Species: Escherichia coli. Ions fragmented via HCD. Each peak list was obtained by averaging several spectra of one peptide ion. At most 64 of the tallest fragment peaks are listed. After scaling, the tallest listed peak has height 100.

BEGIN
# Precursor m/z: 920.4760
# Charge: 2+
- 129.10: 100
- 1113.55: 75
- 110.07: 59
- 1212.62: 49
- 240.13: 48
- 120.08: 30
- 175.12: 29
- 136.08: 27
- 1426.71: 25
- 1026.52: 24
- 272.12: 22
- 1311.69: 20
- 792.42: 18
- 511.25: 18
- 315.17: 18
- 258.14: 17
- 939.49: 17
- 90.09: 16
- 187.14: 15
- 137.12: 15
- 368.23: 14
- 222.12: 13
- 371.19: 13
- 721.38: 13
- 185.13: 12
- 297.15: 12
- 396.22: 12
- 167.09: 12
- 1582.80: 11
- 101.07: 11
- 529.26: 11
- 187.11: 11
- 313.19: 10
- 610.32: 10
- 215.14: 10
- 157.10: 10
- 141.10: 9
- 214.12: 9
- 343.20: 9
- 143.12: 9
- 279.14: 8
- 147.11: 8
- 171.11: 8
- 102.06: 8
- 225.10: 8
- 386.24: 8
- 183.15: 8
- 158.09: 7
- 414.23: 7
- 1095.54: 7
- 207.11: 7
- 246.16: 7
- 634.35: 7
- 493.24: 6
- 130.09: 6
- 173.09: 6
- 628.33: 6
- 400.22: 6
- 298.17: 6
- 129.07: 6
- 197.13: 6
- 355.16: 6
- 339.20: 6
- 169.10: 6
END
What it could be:
  EKGVDVVSSFASSSTLAR	0.99
Mods: none | Share of listed intensity explained: 70% | Bond coverage: 13 of 17 | Protein match: Molybdate-binding protein ModA (modA, P37329) | Location: 51-68 | Species: Escherichia coli | Order not shown by the fragments: E1-K2, S13-L16
Annotated peaks:
| m/z | ion |
|---|---|
| 129.10 | int GV-CO |
| 1113.55 | y11 |
| 1212.62 | y12 |
| 240.13 | b2-H2O |
| 120.08 | F immonium |
| 175.12 | y1 |
| 1426.71 | y14 |
| 1026.52 | y10 |
| 272.12 | int GVD |
| 1311.69 | y13 |
| 792.42 | y8 |
| 511.25 | b5-H2O |
| 315.17 | b3 |
| 258.14 | b2 |
| 939.49 | y9 |
| 187.14 | int TL-CO |
| 371.19 | int GVDV |
| 721.38 | y7 |
| 185.13 | int LA |
| 297.15 | b3-H2O |
| 396.22 | b4-H2O |
| 1582.80 | y16 |
| 529.26 | b5 |
| 187.11 | int VS |
| 610.32 | b6-H2O |
| 215.14 | int TL |
| 157.10 | int GV |
| 102.06 | a1 |
| 386.24 | a4 |
| 158.09 | y1-NH3 |
| 414.23 | b4 |
| 1095.54 | y11-H2O |
| 246.16 | y2 |
| 634.35 | y6 |
| 628.33 | b6 |
| 400.22 | int KGVD |
| 197.13 | int TL-H2O |
| 169.10 | int VS-H2O |